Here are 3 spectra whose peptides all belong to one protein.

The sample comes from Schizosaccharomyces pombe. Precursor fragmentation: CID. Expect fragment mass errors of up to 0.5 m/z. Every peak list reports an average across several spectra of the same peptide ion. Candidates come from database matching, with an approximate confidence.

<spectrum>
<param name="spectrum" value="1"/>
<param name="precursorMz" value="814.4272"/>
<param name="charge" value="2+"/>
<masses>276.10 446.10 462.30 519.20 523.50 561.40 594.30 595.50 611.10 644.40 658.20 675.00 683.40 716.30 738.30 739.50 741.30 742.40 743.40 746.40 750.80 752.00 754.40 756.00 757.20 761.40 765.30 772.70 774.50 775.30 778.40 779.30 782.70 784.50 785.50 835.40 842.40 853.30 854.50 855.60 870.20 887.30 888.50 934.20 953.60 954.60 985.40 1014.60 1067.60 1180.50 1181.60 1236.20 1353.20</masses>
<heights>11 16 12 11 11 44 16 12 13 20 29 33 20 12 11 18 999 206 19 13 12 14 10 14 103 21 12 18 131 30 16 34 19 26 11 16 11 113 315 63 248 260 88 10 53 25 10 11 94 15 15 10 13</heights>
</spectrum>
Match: DM[+15.9949]ANLNVLPPTAVTR
Est. probability: 99%
Peak annotations: 644.40 -> y6, 741.30 -> y7 +P, 854.50 -> y8 +L, 953.60 -> y9 +V, 1067.60 -> y10 +N, 561.40 -> b5, 774.50 -> b7 +NV, 887.30 -> b8 +L, 658.20 -> b6-NH3, 870.20 -> b8-NH3, 757.20 -> y14++ or b7-NH3, 742.40 -> y7 isotope, 855.60 -> y8 isotope, 954.60 -> y9 isotope

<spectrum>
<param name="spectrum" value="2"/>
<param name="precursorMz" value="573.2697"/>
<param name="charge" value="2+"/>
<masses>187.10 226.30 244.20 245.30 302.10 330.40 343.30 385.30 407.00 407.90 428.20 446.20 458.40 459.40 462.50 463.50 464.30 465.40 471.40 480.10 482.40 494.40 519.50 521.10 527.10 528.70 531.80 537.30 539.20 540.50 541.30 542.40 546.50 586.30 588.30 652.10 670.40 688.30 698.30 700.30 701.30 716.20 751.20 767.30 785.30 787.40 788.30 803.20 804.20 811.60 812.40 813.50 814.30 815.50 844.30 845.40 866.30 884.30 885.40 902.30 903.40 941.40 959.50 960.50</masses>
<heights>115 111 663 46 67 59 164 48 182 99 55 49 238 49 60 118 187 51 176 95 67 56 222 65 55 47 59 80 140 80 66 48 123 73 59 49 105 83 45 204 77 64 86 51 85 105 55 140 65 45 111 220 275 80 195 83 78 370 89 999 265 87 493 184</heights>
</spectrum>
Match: GEDGSEIDVPK
Est. probability: 99%
Peak annotations: 244.20 -> y2 +PK, 343.30 -> y3 +V, 458.40 -> y4 +D, 700.30 -> y6 +EI, 787.40 -> y7 +S, 844.30 -> y8 +G, 959.50 -> y9 +D, 187.10 -> b2 +GE, 302.10 -> b3 +D, 446.20 -> b5 +GS, 688.30 -> b7 +EI, 803.20 -> b8 +D, 902.30 -> b9 +V, 226.30 -> y2-H2O, 941.40 -> y9-H2O, 428.20 -> b5-H2O, 670.40 -> b7-H2O, 785.30 -> b8-H2O, 884.30 -> b9-H2O, 459.40 -> y4 isotope, 701.30 -> y6 isotope, 788.30 -> y7 isotope, 804.20 -> b8 isotope, 845.40 -> y8 isotope, 885.40 -> b9-H2O isotope, 903.40 -> b9 isotope, 960.50 -> y9 isotope

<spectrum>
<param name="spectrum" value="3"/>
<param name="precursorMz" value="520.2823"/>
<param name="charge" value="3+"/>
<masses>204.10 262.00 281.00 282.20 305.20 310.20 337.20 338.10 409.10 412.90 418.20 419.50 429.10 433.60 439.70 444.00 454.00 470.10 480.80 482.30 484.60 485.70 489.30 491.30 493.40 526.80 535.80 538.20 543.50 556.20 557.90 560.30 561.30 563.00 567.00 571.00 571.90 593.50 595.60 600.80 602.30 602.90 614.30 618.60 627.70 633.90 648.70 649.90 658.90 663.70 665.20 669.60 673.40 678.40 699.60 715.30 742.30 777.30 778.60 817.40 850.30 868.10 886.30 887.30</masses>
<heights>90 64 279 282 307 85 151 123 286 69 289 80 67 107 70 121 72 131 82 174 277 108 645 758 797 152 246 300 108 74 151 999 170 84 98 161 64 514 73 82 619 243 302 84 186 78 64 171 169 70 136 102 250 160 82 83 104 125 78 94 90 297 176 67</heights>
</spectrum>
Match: ELIAEGEGSLAALTGK
Est. probability: 99%
Peak annotations: 204.10 -> y2 +GK, 305.20 -> y3 +T, 418.20 -> y4 +L, 489.30 -> y5 +A, 560.30 -> y6 +A, 673.40 -> y7 +L, 337.20 -> y7++, 817.40 -> y9 +GS, 567.00 -> y12++ +EGE, 602.30 -> y13++ +A, 658.90 -> y14++ +I, 715.30 -> y15++ +L, 556.20 -> b5, 742.30 -> b7 +GE, 886.30 -> b9 +GS, 535.80 -> b11++ +LA, 678.40 -> b14++ +ALT, 493.40 -> y11-H2O++, 538.20 -> b5-H2O, 491.30 -> b10-H2O++, 561.30 -> y6 isotope, 887.30 -> b9 isotope

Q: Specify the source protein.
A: Probable cysteine--tRNA ligase (SPAC29E6.06c, Q09860).

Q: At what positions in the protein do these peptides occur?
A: DMANLNVLPPTAVTR (232-246), ELIAEGEGSLAALTGK (301-316), GEDGSEIDVPK (715-725).

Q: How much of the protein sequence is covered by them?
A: Of the 754 residues in the protein, the peptides cover 42, or 6%.